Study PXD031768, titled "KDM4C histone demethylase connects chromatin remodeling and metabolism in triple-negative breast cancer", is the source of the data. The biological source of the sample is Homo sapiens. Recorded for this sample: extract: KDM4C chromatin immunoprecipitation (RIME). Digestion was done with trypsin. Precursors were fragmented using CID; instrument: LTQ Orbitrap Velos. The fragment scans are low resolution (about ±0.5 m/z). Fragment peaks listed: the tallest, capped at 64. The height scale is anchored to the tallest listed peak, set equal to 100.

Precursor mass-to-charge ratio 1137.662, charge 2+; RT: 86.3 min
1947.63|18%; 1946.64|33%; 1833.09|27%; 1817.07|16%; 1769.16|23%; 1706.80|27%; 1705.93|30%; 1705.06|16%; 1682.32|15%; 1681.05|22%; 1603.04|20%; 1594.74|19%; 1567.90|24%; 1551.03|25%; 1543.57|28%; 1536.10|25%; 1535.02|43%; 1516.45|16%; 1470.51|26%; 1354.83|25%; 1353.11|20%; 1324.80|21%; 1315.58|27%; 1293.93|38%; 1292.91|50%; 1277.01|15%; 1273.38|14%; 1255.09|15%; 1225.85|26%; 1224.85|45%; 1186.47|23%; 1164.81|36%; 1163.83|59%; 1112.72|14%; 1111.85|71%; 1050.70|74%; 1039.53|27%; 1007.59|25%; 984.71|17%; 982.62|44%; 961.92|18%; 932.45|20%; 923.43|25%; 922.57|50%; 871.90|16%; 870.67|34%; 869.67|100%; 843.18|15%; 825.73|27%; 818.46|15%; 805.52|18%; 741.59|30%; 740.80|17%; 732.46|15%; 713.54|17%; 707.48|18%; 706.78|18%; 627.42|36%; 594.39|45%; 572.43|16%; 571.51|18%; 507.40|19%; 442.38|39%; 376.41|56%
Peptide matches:
- (tmt)-VLQGLEIELQSQLSMK(tmt): 0.99
PTMs: a TMT 6/10/11-plex tag on the N-terminus and a TMT 6/10/11-plex tag on K16; Theoretical neutral mass: 2273.3070 Da; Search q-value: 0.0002; Protein: Keratin, type I cytoskeletal 16 (KRT16, P08779); Protein positions: 339-354; Organism: Homo sapiens
Explained peaks: 869.67: b6; 1050.70: y7; 1111.85: b8; 1163.83: y8; 376.41: y1; 1292.91: y9; 922.57: y6; 1224.85: b9; 594.39: y3; 982.62: b7; 1535.02: y11; 442.38: b2; 1293.93: y9 13C; 627.42: b4; 1164.81: y8 13C; 870.67: b6 13C; 1833.09: y14; 1225.85: b9 13C; 1536.10: y11 13C; 923.43: y6 13C; 1551.03: b12-NH3; 1567.90: b12; 1681.05: b13; 1353.11: b10; 507.40: y2; 707.48: y4; 740.80: b5; 1705.06: y13; 818.46: y5-NH3; 1112.72: b8 13C